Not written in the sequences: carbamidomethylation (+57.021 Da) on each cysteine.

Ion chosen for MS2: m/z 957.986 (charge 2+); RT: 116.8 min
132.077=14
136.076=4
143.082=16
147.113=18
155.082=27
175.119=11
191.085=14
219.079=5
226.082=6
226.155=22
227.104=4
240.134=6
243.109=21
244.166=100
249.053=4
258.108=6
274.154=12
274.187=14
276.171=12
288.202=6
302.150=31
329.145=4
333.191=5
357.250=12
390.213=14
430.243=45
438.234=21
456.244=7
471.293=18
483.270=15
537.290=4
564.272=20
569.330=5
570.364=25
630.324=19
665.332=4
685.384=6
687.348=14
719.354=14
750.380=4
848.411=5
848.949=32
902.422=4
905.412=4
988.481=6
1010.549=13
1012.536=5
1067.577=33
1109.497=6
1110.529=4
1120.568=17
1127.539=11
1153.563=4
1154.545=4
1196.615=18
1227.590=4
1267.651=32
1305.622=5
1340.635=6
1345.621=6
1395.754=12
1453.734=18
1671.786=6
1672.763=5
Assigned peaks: 147.113 y1 +K, 244.166 y2 +P, 357.250 y3 +L, 471.293 y4 +N, 570.364 y5 +V, 685.384 y6 +D, 1010.549 y9 +PEV, 1067.577 y10 +G, 1196.615 y11 +E, 1267.651 y12 +A, 1395.754 y13 +K, 848.949 y16 2+ +PGF, 219.079 b2 +SM, 719.354 b7, 848.411 b8 +E, 905.412 b9 +G, 1345.621 b13, 1671.786 b16 +VNL, 226.155 y2-H2O, 191.085 a2, 155.082 internal PG, 227.104 internal PE, 258.108 internal AEG, 276.171 internal FK, 302.150 internal PGF, 329.145 internal DVN, 333.191 internal GFK, 430.243 internal PGFK, 630.324 internal PGFKAE
Proposed peptide: SMPGFKAEGPEVDVNLPK (0.99)
Modified residues: none
Molecular formula: C85H135N21O27S
Monoisotopic mass: 1913.9557 Da
From protein: Neuroblast differentiation-associated protein AHNAK (AHNAK, Q09666)
Neutral mass: 1913.957 Da

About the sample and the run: Source organism: Homo sapiens. Sample conditions: material: colon mucosa biopsy (sigmoid); clinical group: ulcerative colitis (non-inflamed tissue); method: nanoLC C18, Q Exactive Plus, positive DDA, label-free. Ion dissociation was performed by HCD.